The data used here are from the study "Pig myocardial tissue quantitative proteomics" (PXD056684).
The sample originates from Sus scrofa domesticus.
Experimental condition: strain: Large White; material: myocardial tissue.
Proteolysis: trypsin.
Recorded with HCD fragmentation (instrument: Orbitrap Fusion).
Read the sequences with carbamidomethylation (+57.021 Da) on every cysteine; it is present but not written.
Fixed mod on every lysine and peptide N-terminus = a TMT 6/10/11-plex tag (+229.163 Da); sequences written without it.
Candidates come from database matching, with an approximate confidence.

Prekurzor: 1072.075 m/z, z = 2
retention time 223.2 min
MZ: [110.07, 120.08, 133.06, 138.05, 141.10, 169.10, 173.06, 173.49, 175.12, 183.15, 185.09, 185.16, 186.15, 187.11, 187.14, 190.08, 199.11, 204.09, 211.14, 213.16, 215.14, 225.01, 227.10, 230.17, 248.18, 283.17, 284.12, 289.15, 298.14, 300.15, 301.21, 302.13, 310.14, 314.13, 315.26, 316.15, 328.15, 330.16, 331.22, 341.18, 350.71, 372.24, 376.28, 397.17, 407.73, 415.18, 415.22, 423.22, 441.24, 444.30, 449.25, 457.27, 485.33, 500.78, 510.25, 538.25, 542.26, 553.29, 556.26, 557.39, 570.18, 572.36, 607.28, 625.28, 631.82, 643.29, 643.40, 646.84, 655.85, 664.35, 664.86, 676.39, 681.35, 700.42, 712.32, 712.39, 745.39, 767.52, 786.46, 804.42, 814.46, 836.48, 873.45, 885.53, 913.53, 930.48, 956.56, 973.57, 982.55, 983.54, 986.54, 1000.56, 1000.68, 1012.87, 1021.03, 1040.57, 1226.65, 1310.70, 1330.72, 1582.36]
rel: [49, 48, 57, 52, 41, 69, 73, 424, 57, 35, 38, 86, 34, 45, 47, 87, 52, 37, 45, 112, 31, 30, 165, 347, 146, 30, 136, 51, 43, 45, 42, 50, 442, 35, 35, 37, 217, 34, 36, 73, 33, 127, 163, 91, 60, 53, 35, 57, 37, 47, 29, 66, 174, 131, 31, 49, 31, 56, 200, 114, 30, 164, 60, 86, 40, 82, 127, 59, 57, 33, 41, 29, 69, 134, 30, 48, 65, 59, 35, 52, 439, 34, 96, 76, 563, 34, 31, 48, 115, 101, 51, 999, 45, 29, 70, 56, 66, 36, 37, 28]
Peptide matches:
- AALSAGNVSPETIDSVIVGN | 99%
Elemental formula: C89[13C]4H156N23[15N]O33 | Calculated monoisotopic mass: 2142.1371 Da | Matched intensity: 55% | Backbone bonds with an ion: 13 of 19 | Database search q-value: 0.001 | Source protein: Acetyl-CoA acyltransferase 2 (ACAA2, A0A8D0NUH5) | Location: 39-58 | Residues the ladder does not order: P10-E11, T12-I17
Labelled peaks: y1 (133.06), y2 (190.08), y3 (289.15), b1 (301.21), b2 (372.24), b3 (485.33), b4 (572.36), b5 (643.40), b6 (700.42), b7 (814.46), b8 (913.53), b9 (1000.56), b11 (1226.65), y2-NH3 (173.06), b9-H2O (982.55), b9-NH3 (983.54), a7 (786.46), a8 (885.53), internal DSV-H2O (284.12), internal IDS-H2O (298.14), internal DSV (302.13), internal PET-H2O (310.14), internal SPE (314.13), internal IDS (316.15), internal PET (328.15), internal TID (330.16), internal SPET (415.18), internal IDSV (415.22), internal PETI (441.24), internal PETID (556.26), internal PETIDS (643.29), cleaved tag (230.17)